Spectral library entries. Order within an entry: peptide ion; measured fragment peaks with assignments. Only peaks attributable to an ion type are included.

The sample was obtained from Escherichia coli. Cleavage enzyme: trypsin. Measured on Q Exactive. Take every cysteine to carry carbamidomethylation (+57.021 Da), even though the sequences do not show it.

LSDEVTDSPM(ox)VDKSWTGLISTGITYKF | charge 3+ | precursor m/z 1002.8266
-----
136.076 / 281 immonium Y
159.092 / 195 immonium W
173.128 / 506 a(2)
201.123 / 453 b(2)
203.066 / 511 SD internal
215.139 / 144 IT internal
217.082 / 214 TD internal
244.128 / 158 DK internal
245.076 / 893 DE internal
245.095 / 316 PM(ox) internal
272.160 / 278 TGL internal
292.165 / 452 YK internal
294.181 / 836 y(2)
298.139 / 598 b(3)-H2O
316.150 / 537 b(3)
332.108 / 999 SDE internal
344.145 / 453 DEV internal
344.162 / 157 PM(ox)V internal
393.213 / 134 TYK internal
403.181 / 192 VTDS internal
417.196 / 392 a(4)
427.182 / 241 b(4)-H2O
431.176 / 371 SDEV internal
445.193 / 910 b(4)
457.244 / 229 y(3)
459.190 / 285 PM(ox)VD internal
516.265 / 220 a(5)
544.261 / 245 b(5)
558.291 / 424 y(4)
587.286 / 352 PM(ox)VDK internal
728.398 / 390 y(6)
829.447 / 198 y(7)
916.477 / 598 y(8)
1029.567 / 379 y(9)
1048.558 / 243 y(19)-CH4SO 2+
1080.556 / 178 y(19) 2+
1115.569 / 192 y(20)-NH3 2+
1124.076 / 241 y(20) 2+
1124.577 / 439 y(20) 2+ isotope
1199.664 / 470 y(11)
1232.109 / 366 y(22) 2+
1300.715 / 331 y(12)
1301.719 / 382 y(12) isotope
1486.790 / 247 y(13)
1573.832 / 227 y(14)
-----
Confidence: almost certain, 99%